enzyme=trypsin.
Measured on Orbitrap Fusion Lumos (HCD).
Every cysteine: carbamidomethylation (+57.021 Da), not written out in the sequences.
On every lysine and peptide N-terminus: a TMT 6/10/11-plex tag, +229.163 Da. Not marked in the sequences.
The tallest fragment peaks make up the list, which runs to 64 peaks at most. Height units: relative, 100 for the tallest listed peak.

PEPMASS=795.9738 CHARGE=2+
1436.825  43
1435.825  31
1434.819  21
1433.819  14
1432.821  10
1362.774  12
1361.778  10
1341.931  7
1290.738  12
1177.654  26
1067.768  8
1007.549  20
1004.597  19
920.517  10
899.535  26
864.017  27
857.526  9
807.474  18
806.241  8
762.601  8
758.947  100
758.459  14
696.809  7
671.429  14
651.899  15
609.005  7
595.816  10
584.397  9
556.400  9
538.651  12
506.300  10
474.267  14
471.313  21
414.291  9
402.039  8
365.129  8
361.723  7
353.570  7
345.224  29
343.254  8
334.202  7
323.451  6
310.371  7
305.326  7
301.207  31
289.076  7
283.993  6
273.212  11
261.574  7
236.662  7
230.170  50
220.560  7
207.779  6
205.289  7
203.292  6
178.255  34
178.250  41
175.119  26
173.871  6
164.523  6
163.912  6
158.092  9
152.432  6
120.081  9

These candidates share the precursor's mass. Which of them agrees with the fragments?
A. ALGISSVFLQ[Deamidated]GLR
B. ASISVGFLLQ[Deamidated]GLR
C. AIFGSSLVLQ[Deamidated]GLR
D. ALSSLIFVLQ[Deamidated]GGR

Select A (ALGISSVFLQ[Deamidated]GLR). b and y ion matches: 15 for A, 6 for B, 8 for C and 5 for D.

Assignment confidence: firm
Fragment ions: 120.081 = immonium F, 158.092 = y1-NH3, 175.119 = y1, 230.170 = tag ion, 273.212 = a1, 301.207 = b1, 345.224 = y3, 414.291 = b2, 471.313 = b3, 474.267 = y4, 556.400 = a4, 584.397 = b4, 671.429 = b5, 758.459 = b6, 857.526 = b7, 920.517 = y8, 1004.597 = b8, 1007.549 = y9, 1177.654 = y11, 1290.738 = y12